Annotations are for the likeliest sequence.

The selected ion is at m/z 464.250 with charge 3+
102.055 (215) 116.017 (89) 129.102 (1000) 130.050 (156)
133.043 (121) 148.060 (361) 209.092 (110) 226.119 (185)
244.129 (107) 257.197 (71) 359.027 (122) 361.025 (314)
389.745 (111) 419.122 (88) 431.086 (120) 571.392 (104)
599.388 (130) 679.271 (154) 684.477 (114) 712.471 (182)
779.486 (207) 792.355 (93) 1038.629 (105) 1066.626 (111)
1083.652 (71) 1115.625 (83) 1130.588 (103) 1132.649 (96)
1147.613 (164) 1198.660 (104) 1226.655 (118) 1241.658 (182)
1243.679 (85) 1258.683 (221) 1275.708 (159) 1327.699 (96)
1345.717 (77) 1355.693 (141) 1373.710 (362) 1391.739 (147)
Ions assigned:
- 148.06: y1
- 679.27: y5
- 792.36: y6
- 1147.61: y9
- 1275.71: y10
- 244.13: b2
- 599.39: b5
- 712.47: b6
- 1115.63: b9
- 1243.68: b10
- 130.05: y1-H2O
- 419.12: y3-NH3
- 1130.59: y9-NH3
- 1258.68: y10-NH3
- 226.12: b2-H2O
- 1226.66: b10-NH3
- 571.39: a5
- 684.48: a6
- 102.06: Imm-E
- 133.04: Imm-C(cam)
Peptide call: DKKKVLDKC(+57.02)QE (0.99)
Theoretical neutral mass: 1389.7286 Da; Share of listed intensity explained: 45%; Backbone bonds with an ion: 6 of 10; Protein: Heat shock 70 kDa protein 1A (HSPA1A, P0DMV8); Cleavage: one end was not made by the enzyme; Order not fixed by the main ion series: K3-V5, D7-C9

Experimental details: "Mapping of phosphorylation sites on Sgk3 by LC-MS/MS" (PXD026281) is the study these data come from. Origin (species): Homo sapiens. Sample conditions: strain: HEK 293T cells (expression host); material: purified recombinant Sgk3 protein; extract: GluC digest. enzyme=Glu-C. Source instrument: Q Exactive. Fragment m/z values are singly charged equivalents where a charge could be assigned, and as recorded otherwise.